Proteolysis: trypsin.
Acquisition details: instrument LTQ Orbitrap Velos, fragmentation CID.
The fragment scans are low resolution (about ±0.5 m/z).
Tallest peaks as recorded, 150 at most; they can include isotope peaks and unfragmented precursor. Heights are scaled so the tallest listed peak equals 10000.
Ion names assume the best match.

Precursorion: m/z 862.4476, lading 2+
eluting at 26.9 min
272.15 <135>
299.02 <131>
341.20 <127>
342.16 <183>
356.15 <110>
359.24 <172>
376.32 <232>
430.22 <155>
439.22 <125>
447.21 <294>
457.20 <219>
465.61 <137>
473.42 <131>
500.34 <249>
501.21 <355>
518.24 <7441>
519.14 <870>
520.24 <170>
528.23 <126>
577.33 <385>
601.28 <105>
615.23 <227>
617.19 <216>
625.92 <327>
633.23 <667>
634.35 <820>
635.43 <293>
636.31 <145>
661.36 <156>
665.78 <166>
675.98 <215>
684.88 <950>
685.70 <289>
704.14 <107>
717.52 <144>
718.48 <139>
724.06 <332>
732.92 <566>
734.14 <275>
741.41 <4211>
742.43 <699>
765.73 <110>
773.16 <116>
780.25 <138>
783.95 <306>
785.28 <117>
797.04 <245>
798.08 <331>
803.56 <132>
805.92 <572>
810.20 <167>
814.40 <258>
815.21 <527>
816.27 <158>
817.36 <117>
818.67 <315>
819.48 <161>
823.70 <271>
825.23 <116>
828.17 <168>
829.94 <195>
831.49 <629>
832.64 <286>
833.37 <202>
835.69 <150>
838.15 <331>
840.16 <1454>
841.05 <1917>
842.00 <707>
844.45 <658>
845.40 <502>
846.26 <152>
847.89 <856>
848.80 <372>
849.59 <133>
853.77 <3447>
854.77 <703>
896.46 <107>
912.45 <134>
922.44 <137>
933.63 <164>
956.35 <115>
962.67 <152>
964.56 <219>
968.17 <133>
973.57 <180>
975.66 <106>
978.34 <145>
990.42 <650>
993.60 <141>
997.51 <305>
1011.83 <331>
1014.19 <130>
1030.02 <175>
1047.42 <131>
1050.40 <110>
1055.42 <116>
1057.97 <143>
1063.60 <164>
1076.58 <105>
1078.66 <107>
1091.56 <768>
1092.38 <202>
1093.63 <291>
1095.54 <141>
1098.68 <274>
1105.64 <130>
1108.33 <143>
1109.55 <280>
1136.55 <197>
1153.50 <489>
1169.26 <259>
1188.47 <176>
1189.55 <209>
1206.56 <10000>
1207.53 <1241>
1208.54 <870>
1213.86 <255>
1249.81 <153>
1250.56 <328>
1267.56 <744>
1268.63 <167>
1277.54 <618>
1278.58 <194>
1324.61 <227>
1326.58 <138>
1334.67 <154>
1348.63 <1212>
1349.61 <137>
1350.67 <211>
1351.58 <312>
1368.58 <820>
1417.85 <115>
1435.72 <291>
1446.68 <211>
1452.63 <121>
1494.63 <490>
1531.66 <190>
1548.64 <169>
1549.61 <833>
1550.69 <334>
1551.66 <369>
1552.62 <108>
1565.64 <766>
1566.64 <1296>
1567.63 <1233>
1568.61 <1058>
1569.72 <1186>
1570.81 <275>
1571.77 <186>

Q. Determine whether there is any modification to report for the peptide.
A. Yes. Reportable: acetylation on the N-terminus and a TMT 6/10/11-plex tag on K7.

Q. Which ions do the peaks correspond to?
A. y(4) 447.21; y(5) +A 518.24; y(6) +D 633.23; y(7) +K[TMT6plex] 990.42; y(8) +Y 1153.50; y(8)²⁺ 577.33; y(9) +N 1267.56; y(9)²⁺ 634.35; y(10) +T 1368.58; y(10)²⁺ 684.88; y(11)²⁺ +L 741.41; y(12)²⁺ +E 805.92; b(4) 457.20; b(7) +NYK[TMT6plex] 1091.56; b(8) +D 1206.56; b(9) +A 1277.54; b(10) +A 1348.63; b(11) +S 1435.72; b(12) +N 1549.61; y(5)-NH3 501.21; y(6)-H2O 615.23; y(9)-NH3 1250.56; y(10)-H2O 1350.67; y(10)-NH3 1351.58; b(8)-NH3 1189.55; parent-H2O²⁺ 853.77; y(5) M+1 519.14; b(7) M+1 1092.38; b(8) M+1 1207.53; y(9) M+1 1268.63; b(9) M+1 1278.58; b(10) M+1 1349.61; b(12) M+1 1550.69

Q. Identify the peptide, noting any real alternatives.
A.
  [Acetyl]-AELTNYK[TMT6plex]DAASNR, 99%

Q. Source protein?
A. Leucine zipper protein 1 (Luzp1, Q8R4U7), residues 2 to 14.

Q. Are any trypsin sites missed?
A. 1 missed, following K7.

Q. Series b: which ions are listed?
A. b4, b7, b8, b9, b10, b11 and b12.